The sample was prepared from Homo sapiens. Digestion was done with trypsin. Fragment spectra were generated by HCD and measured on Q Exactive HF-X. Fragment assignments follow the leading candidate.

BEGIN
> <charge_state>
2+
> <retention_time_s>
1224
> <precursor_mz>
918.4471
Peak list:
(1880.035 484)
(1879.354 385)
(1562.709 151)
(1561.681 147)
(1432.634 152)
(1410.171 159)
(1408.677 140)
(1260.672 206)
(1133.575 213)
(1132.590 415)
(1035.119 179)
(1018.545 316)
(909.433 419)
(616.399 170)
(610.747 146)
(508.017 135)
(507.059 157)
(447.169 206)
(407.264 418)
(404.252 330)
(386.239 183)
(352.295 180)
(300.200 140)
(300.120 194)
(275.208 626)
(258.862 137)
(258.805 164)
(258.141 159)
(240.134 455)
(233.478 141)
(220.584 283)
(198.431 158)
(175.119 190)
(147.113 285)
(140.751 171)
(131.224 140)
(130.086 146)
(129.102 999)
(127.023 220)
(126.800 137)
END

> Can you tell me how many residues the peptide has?
It has 16 residues.

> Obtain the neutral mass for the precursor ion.
(m/z − 1.00728) × 2 = 1834.880 Da.

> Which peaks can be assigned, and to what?
m/z 147.11: y1 +K
m/z 275.21: y2 +K
m/z 404.25: y3 +E
m/z 616.40: y5 +LV
m/z 1018.55: y9
m/z 1132.59: y10 +N
m/z 1260.67: y11 +K
m/z 447.17: b4
m/z 610.75: b11 2+
m/z 1432.63: b13 +LV
m/z 1561.68: b14 +E
m/z 129.10: y1-H2O
m/z 130.09: y1-NH3
m/z 386.24: y3-H2O
m/z 300.12: b3-H2O
m/z 909.43: parent-H2O 2+

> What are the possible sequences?
TSEEEKNGSEELVEKK
Confidence in the match: confident, 99%

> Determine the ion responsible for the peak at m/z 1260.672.
The peak at m/z 1260.672 is the ion y11, which here means the last 11 residues (KNGSEELVEKK), charge 1+.